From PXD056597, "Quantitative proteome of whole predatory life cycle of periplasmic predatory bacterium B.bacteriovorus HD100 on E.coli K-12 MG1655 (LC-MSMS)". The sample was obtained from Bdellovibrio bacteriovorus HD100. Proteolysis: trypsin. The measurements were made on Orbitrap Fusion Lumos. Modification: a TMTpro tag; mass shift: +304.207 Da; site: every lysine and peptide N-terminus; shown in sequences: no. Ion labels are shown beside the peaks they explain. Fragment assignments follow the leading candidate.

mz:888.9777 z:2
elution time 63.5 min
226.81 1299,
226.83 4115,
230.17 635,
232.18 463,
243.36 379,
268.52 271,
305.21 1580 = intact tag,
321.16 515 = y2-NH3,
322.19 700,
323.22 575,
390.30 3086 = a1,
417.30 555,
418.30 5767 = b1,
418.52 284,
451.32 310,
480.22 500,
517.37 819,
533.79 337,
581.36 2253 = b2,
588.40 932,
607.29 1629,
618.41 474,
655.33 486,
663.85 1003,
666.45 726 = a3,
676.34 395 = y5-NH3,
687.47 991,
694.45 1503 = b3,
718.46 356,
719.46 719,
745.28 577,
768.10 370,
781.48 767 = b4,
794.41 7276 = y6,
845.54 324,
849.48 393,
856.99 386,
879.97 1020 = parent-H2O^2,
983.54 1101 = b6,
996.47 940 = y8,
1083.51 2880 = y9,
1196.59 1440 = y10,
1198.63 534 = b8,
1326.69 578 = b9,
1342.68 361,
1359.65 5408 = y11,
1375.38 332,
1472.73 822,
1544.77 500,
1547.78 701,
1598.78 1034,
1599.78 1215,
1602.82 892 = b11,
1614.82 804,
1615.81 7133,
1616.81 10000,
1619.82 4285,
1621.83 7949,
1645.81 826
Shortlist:
1. IYISSDTNQIYR	0.99
Modifications: only the fixed ones; Mass error: +1.7 ppm; Cleavages seen: 8 of 11; Protein match: Cell wall surface anchor family protein (Bd3182, Q6MIH5); Residues: 396-407